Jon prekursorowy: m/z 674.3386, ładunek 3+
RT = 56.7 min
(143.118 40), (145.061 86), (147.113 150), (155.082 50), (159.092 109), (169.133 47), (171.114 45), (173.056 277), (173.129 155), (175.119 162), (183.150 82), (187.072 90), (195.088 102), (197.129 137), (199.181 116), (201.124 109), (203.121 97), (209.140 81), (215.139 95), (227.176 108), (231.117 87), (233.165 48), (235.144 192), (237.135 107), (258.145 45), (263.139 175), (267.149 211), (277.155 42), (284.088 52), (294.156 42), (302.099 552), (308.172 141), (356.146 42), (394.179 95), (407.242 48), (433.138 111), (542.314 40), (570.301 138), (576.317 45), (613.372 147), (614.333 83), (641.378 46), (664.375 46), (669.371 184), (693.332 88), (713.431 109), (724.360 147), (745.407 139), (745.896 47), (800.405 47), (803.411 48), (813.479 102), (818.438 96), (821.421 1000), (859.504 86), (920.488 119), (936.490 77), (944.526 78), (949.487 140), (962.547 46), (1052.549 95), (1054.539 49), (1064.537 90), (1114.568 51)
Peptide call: DGEMVYVIGHVPPGFFEK [almost certain]
PTMs: none
Calculated monoisotopic mass: 2019.9764 Da
Mass error: +8.7 ppm
Share of listed intensity explained: 44%
Bond coverage: 11 of 17
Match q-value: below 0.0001
Neutral mass: 2019.994 Da
Order taken from the database: D1-G2, Y6-V7, G9-H10, P13-G14, F15-E17
Assigned peaks:
145.061,a2
147.113,y1
173.056,b2
258.145,y2-H2O
284.088,b3-H2O
294.156,int. GHV
302.099,b3
308.172,int. IGH
394.179,int. MVY
407.242,int. VIGH
433.138,b4
570.301,y4
614.333,y11++
724.360,y6
745.407,y13++
803.411,y7-H2O
821.421,y7
920.488,y8
1114.568,y10

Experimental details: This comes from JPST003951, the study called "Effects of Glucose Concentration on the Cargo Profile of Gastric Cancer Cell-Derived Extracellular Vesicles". Origin (species): Mus musculus. Sample details: strain: GAN-KP gastric cancer cells; material: extracellular vesicles from conditioned medium. The peptides result from digestion with trypsin. The data come from Q Exactive.